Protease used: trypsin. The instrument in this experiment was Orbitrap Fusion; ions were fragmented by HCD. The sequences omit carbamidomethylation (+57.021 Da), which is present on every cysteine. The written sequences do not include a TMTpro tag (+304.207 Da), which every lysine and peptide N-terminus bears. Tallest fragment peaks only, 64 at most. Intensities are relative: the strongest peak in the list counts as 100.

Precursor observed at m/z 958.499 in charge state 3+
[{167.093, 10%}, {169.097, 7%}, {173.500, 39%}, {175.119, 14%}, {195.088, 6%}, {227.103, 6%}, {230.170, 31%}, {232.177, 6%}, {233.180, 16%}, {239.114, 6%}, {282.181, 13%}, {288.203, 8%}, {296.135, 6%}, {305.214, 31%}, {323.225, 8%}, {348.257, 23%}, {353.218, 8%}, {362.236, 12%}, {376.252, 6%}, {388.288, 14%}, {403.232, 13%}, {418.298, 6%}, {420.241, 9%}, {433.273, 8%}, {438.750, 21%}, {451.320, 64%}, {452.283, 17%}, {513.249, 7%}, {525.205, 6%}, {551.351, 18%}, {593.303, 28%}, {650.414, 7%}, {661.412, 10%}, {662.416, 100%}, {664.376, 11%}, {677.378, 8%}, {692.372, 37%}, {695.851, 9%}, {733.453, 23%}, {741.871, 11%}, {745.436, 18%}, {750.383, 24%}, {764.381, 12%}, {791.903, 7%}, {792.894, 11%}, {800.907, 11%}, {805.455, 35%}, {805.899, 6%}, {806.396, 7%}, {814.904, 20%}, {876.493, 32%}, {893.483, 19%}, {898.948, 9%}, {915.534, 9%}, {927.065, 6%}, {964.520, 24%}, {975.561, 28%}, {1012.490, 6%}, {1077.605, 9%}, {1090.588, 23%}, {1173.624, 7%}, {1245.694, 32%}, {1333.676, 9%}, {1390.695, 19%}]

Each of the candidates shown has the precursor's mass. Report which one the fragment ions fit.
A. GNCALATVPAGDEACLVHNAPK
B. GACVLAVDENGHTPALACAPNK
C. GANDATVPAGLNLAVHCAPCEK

The answer is B. Totals of matched b and y ions: 3 for A, 20 for B and 3 for C.

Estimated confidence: high
Assignments: 167.093 int(GH-CO), 169.097 int(PA), 195.088 int(GH), 239.114 int(HT), 282.181 int(PAL), 296.135 int(GHT), 305.214 cleaved tag, 353.218 int(PALA), 362.236 b1, 433.273 b2, 451.320 y1, 513.249 int(PALAC), 593.303 b3, 662.416 y3, 664.376 a4, 692.372 b4, 733.453 y4, 764.381 b12(2+), 805.455 b5, 805.899 b13-H2O(2+), 806.396 b13-NH3(2+), 814.904 b13(2+), 876.493 b6, 893.483 y5, 898.948 b15(2+), 964.520 y6, 975.561 b7, 1077.605 y7, 1090.588 b8, 1245.694 y9, 1333.676 b10, 1390.695 b11